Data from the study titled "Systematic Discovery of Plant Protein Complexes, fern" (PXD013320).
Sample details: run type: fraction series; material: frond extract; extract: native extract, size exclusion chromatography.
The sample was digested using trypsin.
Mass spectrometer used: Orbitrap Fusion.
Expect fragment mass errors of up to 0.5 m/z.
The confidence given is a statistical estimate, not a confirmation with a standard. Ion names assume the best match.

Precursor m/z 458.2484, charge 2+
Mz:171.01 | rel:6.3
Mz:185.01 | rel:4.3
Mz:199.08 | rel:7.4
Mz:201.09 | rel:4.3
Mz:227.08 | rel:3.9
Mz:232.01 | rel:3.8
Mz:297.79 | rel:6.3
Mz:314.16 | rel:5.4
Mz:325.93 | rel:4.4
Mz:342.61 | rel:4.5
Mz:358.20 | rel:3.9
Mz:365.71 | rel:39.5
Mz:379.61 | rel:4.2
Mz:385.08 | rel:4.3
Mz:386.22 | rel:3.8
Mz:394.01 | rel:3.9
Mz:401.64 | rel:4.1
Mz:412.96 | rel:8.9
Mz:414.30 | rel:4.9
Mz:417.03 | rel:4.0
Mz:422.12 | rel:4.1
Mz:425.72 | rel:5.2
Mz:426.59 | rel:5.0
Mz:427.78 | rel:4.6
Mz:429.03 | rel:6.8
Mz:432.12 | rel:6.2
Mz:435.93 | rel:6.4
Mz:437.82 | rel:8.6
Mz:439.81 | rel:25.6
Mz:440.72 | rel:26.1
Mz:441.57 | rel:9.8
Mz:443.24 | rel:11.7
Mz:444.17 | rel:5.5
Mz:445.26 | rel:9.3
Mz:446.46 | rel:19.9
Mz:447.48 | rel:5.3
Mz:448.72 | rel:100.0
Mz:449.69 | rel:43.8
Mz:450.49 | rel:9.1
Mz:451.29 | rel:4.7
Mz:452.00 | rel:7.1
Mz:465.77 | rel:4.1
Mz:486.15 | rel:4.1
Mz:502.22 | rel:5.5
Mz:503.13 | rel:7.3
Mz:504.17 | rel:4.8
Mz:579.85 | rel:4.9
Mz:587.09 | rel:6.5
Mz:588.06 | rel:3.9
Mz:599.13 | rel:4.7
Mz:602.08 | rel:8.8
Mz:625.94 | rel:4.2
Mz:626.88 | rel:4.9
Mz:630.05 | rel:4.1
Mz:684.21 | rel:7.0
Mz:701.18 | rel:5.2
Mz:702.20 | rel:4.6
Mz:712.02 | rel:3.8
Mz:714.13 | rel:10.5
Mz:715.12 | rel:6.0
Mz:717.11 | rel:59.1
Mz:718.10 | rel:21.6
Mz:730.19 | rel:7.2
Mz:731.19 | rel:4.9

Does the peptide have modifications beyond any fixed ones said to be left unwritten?
No.

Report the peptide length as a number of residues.
Peptide length = 9 residues.

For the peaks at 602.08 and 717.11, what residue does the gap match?
The match is aspartate (D): gap 115.03, residue mass 115.03.

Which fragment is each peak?
232.01 -> y2 | 503.13 -> y5 | 602.08 -> y6 | 717.11 -> y7 | 199.08 -> b2 | 412.96 -> b4 | 684.21 -> b7 | 171.01 -> a2 | 718.10 -> y7 13C

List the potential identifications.
VVDVDVGGR
Assignment confidence: 90%